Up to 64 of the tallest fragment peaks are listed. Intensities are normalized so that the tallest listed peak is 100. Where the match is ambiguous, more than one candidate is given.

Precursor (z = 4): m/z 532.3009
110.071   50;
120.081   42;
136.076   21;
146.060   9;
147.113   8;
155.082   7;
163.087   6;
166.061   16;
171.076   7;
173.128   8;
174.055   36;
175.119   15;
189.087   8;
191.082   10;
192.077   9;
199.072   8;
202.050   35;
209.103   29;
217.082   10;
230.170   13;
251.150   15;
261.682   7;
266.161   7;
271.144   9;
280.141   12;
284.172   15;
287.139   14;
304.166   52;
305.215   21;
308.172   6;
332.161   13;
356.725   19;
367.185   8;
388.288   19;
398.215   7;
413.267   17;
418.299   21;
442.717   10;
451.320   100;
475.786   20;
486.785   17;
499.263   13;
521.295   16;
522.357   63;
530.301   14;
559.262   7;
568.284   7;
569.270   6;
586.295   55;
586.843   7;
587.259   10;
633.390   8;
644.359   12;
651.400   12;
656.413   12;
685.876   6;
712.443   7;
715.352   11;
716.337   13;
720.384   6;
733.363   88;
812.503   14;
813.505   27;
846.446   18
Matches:
#1 AHAK(tmtpro)IM(ox)SIDTSEAK(tmtpro) (99%)
Modified residues: a TMTpro tag on K4, oxidation on M6 and a TMTpro tag on K14; Chemical formula: C79[13C]14H158N20[15N]4O29S; Share of listed intensity explained: 35%; Bond coverage: 11 of 13; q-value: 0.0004; Species: Mus musculus
Matched peaks: 451.320 (y1) | 522.357 (y2) | 261.682 (y2(2+)) | 651.400 (y3) | 209.103 (b2) | 280.141 (b3) | 712.443 (b4) | 356.725 (b4(2+)) | 413.267 (b5(2+)) | 486.785 (b6(2+)) | 530.301 (b7(2+)) | 586.843 (b8(2+)) | 644.359 (b9(2+)) | 633.390 (y3-18) | 521.295 (b7-18(2+)) | 685.876 (b10-18(2+)) | 110.071 (immonium H) | 305.215 (intact tag)

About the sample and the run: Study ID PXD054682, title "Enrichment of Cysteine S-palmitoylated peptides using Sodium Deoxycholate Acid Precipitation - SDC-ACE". Species in the dataset: Acyrthosiphon pisum and Mus musculus. Recorded for this sample: material: tissue membrane protein fraction (pooled TMT mix of six tissues); tmt channels: kidney, heart, brain, liver, brown adipose tissue, white adipose tissue (2 replicates each), tissue mixture; extract: SDC-ACE enriched de-palmitoylated peptides; method: TMTpro labelling, high pH RP fractionation, Orbitrap Exploris 480, HCD; fraction: high pH fraction 05. Digestion enzyme: trypsin. Ions fragmented via HCD.